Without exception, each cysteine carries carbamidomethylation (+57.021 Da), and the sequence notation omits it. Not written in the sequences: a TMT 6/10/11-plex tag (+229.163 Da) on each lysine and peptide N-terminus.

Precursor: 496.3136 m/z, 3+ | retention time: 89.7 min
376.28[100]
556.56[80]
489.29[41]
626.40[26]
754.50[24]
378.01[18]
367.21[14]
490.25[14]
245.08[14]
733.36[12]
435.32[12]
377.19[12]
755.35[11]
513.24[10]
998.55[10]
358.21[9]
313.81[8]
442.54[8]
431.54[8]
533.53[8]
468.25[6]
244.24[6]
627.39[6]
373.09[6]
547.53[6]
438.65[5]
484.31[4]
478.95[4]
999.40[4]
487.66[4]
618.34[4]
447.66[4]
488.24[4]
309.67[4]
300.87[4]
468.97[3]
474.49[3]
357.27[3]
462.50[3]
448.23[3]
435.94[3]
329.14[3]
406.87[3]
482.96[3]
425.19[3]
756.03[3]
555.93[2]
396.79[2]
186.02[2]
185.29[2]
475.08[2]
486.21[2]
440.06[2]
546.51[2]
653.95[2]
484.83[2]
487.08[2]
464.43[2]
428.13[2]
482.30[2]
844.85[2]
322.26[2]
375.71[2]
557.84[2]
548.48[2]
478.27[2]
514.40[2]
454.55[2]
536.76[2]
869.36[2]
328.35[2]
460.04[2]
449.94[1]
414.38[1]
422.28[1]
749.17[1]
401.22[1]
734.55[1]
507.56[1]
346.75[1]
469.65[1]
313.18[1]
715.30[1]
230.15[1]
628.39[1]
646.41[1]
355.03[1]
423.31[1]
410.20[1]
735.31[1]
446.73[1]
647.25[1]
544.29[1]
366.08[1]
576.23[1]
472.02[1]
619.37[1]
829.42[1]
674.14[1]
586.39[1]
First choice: VIALQDELK
Conf.: almost certain
Not ruled out: none
Mods: only the fixed ones; Elemental formula: C62[13C]8H121N13[15N]2O19; Precursor error: +1.2 ppm; Explained intensity: 70%; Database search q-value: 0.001; Protein match: Alanine--tRNA ligase, organellar chromatophore (alaS, B1X4D9); Location: 740-748; Order taken from the database: I2-A3
Fragment ions: 245.08 y2²⁺; 309.67 y3²⁺; 313.81 b4²⁺; 329.14 b1; 358.21 y1-H2O or y4-H2O²⁺; 367.21 y4²⁺; 376.28 y1; 377.19 y1 iso1; 378.01 b5²⁺; 435.32 b6²⁺; 489.29 y2; 490.25 y2 iso1; 513.24 b3; 514.40 b3 iso1; 556.56 b8²⁺; 618.34 y3; 619.37 y3 iso1; 626.40 b4; 627.39 b4 iso1; 733.36 y4; 734.55 y4 iso1; 754.50 b5; 755.35 b5 iso1; 998.55 b7; 999.40 b7 iso1

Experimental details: The sample originates from Paulinella chromatophora. Spatial proteomics (LOPIT-DC) of the amoeba Paulinella chromatophora to map protein localisation, including the recently acquired photosynthetic chromatophore organelle. Four independent cultures were lysed and fractionated by differential ultracentrifugation into 10 fractions plus whole cell lysate, which were TMT-labelled and pooled per replicate. Experimental condition: material: cells; channels: 10 differential centrifugation fractions plus whole cell lysate. Digestion of the proteins employed trypsin. Fragment spectra were generated by CID and measured on Orbitrap Fusion Lumos. Fragments were measured at unit resolution, so match them within 0.5 m/z.